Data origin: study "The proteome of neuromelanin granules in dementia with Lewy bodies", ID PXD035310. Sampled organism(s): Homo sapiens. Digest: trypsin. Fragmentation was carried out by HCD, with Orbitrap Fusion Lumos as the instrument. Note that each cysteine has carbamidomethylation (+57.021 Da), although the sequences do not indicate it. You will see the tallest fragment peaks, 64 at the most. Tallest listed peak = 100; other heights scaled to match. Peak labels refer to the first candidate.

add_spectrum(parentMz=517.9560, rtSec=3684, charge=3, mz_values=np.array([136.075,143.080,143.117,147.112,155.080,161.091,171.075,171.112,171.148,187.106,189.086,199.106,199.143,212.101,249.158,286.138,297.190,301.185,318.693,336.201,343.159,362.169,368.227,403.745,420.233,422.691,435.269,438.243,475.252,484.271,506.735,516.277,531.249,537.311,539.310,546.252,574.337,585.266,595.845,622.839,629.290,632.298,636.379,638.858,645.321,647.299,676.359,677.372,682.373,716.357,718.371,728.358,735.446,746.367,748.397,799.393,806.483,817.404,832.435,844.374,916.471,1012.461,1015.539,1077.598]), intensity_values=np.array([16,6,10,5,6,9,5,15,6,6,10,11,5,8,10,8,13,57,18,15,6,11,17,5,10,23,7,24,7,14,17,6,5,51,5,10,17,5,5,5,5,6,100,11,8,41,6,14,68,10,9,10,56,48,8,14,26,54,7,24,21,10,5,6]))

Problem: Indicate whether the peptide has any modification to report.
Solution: No, none.

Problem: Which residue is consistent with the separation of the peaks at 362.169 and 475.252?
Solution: They sit 113.083 apart, and that matches leucine or isoleucine (L/I) (residue mass 113.084).

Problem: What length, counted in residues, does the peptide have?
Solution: It has 15 residues.

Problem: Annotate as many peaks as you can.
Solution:
m/z 147.112: y1 +K
m/z 301.185: y3 +PG
m/z 438.243: y4 +H
m/z 537.311: y5 +V
m/z 636.379: y6 +V
m/z 318.693: y6^2
m/z 735.446: y7 +V
m/z 368.227: y7^2
m/z 806.483: y8 +A
m/z 403.745: y8^2
m/z 1077.598: y11 +GDV
m/z 595.845: y12^2 +L
m/z 677.372: y13^2 +Y
m/z 484.271: y14^3 +P
m/z 199.106: b2 +TP
m/z 362.169: b3 +Y
m/z 475.252: b4 +L
m/z 647.299: b6 +GD
m/z 746.367: b7 +V
m/z 817.404: b8 +A
m/z 916.471: b9 +V
m/z 1015.539: b10 +V
m/z 187.106: y2-NH3
m/z 420.233: y4-H2O
m/z 629.290: b6-H2O
m/z 728.358: b7-H2O
m/z 799.393: b8-H2O
m/z 171.112: a2
m/z 718.371: a7
m/z 155.080: int PG
m/z 171.148: int VV-CO
m/z 199.143: int VV
m/z 286.138: int LGD
m/z 336.201: int VVH
m/z 343.159: int GDVA
m/z 435.269: int VVVH
m/z 546.252: int PYLGD
m/z 645.321: int PYLGDV
m/z 136.075: imm(Y)

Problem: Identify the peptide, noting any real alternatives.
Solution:
- TPYLGDVAVVVHPGK (prob. 0.98)